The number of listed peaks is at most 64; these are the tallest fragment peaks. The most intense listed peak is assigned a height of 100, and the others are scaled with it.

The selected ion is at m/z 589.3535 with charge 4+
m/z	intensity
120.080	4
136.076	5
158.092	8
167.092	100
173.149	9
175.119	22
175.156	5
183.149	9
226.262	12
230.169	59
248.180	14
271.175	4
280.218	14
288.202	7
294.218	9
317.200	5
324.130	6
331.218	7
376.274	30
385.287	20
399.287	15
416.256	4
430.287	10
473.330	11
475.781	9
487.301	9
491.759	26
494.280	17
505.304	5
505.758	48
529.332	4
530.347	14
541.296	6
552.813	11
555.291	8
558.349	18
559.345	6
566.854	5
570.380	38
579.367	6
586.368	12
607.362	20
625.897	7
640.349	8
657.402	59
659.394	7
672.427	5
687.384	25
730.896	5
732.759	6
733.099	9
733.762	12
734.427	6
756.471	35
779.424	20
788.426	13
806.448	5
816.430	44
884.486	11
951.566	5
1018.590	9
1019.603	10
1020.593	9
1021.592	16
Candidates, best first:
* (+229.16)-K(+229.16)PIPLQDQTVRDEK(+229.16) (90%)
Mods: a TMT 6/10/11-plex tag on the N-terminus, a TMT 6/10/11-plex tag on K1 and a TMT 6/10/11-plex tag on K14; Chemical formula: C96[13C]12H183N24[15N]3O30; Share of listed intensity explained: 18%; Cleavages seen: 5 of 13; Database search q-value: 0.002; Species: Homo sapiens; Precursor neutral mass: 2353.385 Da
Assignments:
230.169: whole tag
294.218: b1++
376.274: y1
399.287: b3++
487.301: y2-H2O
552.813: y7++
625.897: b7++
730.896: y10++
779.424: y11++
884.486: y13++

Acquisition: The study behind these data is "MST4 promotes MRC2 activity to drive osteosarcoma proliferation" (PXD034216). Organism(s): Homo sapiens. The protease used was trypsin. Mass spectrometer Orbitrap Fusion, fragmentation HCD.